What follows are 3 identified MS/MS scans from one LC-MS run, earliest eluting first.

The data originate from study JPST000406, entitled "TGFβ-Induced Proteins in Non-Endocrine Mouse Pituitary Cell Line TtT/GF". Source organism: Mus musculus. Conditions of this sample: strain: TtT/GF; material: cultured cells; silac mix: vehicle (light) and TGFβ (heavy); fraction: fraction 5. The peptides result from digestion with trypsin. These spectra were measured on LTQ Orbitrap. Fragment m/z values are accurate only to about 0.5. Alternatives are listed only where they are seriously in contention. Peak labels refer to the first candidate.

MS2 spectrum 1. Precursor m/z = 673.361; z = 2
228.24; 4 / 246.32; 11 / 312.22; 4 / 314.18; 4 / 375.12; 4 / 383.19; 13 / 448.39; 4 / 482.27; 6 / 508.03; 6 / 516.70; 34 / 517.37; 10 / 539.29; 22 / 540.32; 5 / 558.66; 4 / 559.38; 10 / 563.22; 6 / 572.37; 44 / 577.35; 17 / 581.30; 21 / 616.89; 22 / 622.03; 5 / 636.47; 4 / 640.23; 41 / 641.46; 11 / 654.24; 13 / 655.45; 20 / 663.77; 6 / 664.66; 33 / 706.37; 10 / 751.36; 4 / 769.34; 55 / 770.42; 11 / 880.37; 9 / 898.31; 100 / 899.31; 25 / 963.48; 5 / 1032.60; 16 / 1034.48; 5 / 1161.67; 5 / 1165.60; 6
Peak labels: 312.22 = y2 | 314.18 = b3 | 383.19 = y3 | 448.39 = b4 | 482.27 = y4 | 516.70 = y9^2+ | 539.29 = y5 | 540.32 = y5 M+1 | 559.38 = b5-18 | 572.37 = y10-18^2+ | 577.35 = b5 | 581.30 = y10^2+ | 616.89 = y11^2+ | 640.23 = y6 | 664.66 = parent-18^2+ | 706.37 = b6 | 751.36 = y7-18 | 769.34 = y7 | 770.42 = y7 M+1 | 880.37 = y8-18 | 898.31 = y8 | 899.31 = y8 M+1 | 963.48 = b9 | 1032.60 = y9 | 1034.48 = b10 | 1161.67 = y10 | 1165.60 = b11
Likeliest peptide: LAEK[Label:13C(6)]EETGVAMR[Label:13C(6)], 0.99
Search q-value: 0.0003
From protein: Protein-glutamine gamma-glutamyltransferase 2 (Tgm2, P21981)
Order not fixed by the main ion series: none

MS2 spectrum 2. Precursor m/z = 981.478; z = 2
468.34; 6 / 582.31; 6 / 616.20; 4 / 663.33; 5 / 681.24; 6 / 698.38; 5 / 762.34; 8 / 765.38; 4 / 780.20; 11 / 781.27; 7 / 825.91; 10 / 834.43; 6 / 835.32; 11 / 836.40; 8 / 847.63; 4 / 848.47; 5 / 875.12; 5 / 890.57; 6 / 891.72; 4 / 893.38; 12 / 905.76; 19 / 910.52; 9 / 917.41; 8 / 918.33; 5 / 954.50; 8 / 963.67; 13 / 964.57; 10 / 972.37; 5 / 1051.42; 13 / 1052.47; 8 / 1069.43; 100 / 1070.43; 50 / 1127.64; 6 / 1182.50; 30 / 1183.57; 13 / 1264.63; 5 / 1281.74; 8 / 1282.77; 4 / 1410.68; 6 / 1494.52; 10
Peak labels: 468.34 = y3 | 663.33 = b5-18 | 698.38 = y5 | 762.34 = b6-18 | 780.20 = b6 | 834.43 = y13^2+ | 835.32 = y6 | 893.38 = b7 | 905.76 = b14^2+ | 954.50 = y7-18 | 1051.42 = y8-18 | 1052.47 = y8-18 M+1 | 1069.43 = y8 | 1070.43 = y8 M+1 | 1127.64 = b9 | 1182.50 = y9 | 1183.57 = y9 M+1 | 1281.74 = y10 | 1282.77 = y10 M+1 | 1410.68 = y11 | 1494.52 = b12
Likeliest peptide: FFQEEVIPHHTEWEK[Label:13C(6)], 0.99
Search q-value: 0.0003
From protein: Long-chain specific acyl-CoA dehydrogenase, mitochondrial (Acadl, P51174)
Order not fixed by the main ion series: Q3-E4, P8-H9, T11-E12, W13-E14

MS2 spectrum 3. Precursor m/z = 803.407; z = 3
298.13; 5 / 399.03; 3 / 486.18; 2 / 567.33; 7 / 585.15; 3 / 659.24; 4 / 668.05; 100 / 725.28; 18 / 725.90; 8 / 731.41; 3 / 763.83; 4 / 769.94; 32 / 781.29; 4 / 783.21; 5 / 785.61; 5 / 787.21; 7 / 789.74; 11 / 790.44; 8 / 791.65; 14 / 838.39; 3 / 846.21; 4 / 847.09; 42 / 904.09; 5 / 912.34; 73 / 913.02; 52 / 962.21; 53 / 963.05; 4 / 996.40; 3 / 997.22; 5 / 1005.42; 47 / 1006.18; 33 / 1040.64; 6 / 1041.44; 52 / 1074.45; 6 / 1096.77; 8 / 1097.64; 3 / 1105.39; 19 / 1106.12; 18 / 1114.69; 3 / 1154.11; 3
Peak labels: 399.03 = b4 | 486.18 = b5 | 567.33 = b6-18 | 585.15 = b6 | 668.05 = y11^2+ | 725.28 = y12^2+ | 769.94 = y20^3+ | 789.74 = y13^2+ | 847.09 = y14^2+ | 912.34 = y15^2+ | 962.21 = y16^2+ | 1005.42 = y17^2+ | 1041.44 = y18^2+ | 1074.45 = b10 | 1105.39 = y19^2+ or b20-18^2+ | 1114.69 = b20^2+ | 1154.11 = y20^2+
Likeliest peptide: TPEASVMNEDPISNLC[Carbamidomethyl]R[Label:13C(6)]PPLR[Label:13C(6)], 0.99
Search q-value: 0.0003
From protein: Torsin-1A-interacting protein 1 (Tor1aip1, Q921T2)
Order not fixed by the main ion series: P2-E3, P11-L20